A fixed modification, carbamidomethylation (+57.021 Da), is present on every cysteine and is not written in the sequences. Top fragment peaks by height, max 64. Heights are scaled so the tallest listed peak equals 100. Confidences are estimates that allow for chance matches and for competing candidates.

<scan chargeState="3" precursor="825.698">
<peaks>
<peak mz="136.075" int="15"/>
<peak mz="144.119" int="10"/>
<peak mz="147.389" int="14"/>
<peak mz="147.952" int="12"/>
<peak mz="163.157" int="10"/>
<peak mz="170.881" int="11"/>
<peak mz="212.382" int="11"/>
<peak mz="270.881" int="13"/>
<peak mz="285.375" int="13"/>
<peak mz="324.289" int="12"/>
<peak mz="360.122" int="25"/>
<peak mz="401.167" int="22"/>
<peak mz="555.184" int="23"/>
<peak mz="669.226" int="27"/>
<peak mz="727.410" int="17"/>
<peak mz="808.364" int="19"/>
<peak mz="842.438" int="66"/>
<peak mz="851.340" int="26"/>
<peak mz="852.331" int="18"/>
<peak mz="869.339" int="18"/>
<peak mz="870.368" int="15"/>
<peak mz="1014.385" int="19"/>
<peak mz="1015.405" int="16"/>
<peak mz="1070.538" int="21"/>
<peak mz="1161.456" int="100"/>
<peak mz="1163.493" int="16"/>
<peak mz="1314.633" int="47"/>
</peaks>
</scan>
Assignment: (+42.01)-MEDHNLSYEPM(+15.99)DIDLSGHSVK
Estimated probability: 90%
Formula: C104H159N27O39S2
Monoisotopic mass: 2474.0730 Da
Intensity explained: 69%
Bonds covered: 7 of 20
Organism: Trichoplusia ni
Fragment ions:
  136.08 immonium Y
  360.12 int(PM(+15.99)D)
  555.18 b4
  669.23 b5
  727.41 y7
  842.44 y8
  851.34 b7-18
  852.33 b7-17
  869.34 b7
  1014.39 b8-18
  1070.54 y10
  1161.46 b9
  1314.63 y12

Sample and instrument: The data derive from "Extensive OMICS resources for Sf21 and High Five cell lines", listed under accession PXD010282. Organisms in this study: Spodoptera frugiperda and Trichoplusia ni. enzyme=trypsin. Note that fragments of known charge are reported as if singly charged.